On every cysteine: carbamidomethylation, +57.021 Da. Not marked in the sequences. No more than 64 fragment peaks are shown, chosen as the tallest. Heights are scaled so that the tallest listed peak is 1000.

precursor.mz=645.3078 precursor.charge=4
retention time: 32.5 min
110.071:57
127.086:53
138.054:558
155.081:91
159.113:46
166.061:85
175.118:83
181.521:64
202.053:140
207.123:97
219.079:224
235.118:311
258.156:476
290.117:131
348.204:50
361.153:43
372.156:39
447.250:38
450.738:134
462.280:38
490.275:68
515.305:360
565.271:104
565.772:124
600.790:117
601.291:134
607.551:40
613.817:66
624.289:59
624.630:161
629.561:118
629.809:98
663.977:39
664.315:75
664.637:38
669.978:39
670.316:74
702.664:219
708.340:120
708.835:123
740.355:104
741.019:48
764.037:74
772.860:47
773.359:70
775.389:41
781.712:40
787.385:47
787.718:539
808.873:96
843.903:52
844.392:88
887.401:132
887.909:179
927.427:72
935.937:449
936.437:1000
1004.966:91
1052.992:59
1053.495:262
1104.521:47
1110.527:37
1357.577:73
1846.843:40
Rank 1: AM[+15.9949]AALPHPSAAESQAGGDAAGADPSRR (99%)
Chemical formula: C104H168N36O39S
Calculated monoisotopic mass: 2577.1990 Da
Precursor error: +1.2 ppm
Matched intensity: 53%
Backbone bonds with an ion: 14 of 26
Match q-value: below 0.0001
From protein: Splicing factor 3b, subunit 3, putative (TGME49_230960, A0A125YIG4)
Location: 787-813
Neutral mass: 2577.202 Da
Stretches of unproven order: A1-M2, E12-Q14, G16-D18, A19-D23, P24-R26
Marked peaks: 110.071 = imm(H); 155.081 = b2-CH4SO; 175.118 = y1; 219.079 = b2; 258.156 = y4++; 290.117 = b3; 348.204 = internal LPH; 361.153 = b4; 450.738 = y9++; 515.305 = y4; 565.271 = y12++; 565.772 = y12++ isotope; 600.790 = y13++; 601.291 = y13++ isotope; 624.289 = y20+++; 669.978 = y21+++; 670.316 = y21+++ isotope; 708.340 = b7; 772.860 = y16++; 773.359 = b17-H2O++; 787.385 = y25+++; 843.903 = y18++; 887.401 = y19++; 887.909 = y19++ isotope; 927.427 = y20-NH3++; 935.937 = y20++; 936.437 = y20++ isotope; 1052.992 = y22++

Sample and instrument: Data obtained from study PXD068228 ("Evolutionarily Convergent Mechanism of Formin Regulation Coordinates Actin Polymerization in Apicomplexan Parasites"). The sample is from Toxoplasma gondii ME49. Experimental condition: strain: ME49; extract: in-gel tryptic digest. Digestion was done with trypsin. Acquired on Orbitrap Eclipse.